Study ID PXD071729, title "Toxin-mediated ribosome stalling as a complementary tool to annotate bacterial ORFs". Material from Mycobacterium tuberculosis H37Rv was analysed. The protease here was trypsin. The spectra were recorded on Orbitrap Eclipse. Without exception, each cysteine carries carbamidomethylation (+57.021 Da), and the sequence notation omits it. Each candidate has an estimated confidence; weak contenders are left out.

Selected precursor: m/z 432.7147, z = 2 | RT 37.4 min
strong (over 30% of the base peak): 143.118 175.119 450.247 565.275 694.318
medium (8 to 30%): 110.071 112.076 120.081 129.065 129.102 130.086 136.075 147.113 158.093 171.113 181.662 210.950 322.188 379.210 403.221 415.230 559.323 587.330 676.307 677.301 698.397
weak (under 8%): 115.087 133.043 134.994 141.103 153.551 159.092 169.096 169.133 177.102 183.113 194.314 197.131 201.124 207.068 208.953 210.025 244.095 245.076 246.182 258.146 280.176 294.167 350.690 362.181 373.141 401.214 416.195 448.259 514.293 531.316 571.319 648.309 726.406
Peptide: AVEDAGFR
Match probability: 99%
Modifications: none | Chemical formula: C37H57N11O13 | Bond coverage: 6 of 7 | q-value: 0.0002 | From protein: Phenolphthiocerol/phthiocerol polyketide synthase subunit C (ppsC, P96202) | Protein's organism: Mycobacterium tuberculosis | Observed mass: 863.415 Da | Residues the ladder does not order: A1-V2
Assigned peaks: 694.318 is y6, 143.118 is a2, 450.247 is y4, 565.275 is y5, 175.119 is y1, 120.081 is imm(F), 171.113 is b2, 158.093 is y1-NH3, 379.210 is y3, 676.307 is y6-H2O, 129.065 is internal AG, 322.188 is y2, 362.181 is y3-NH3, 245.076 is internal ED, 244.095 is internal DAG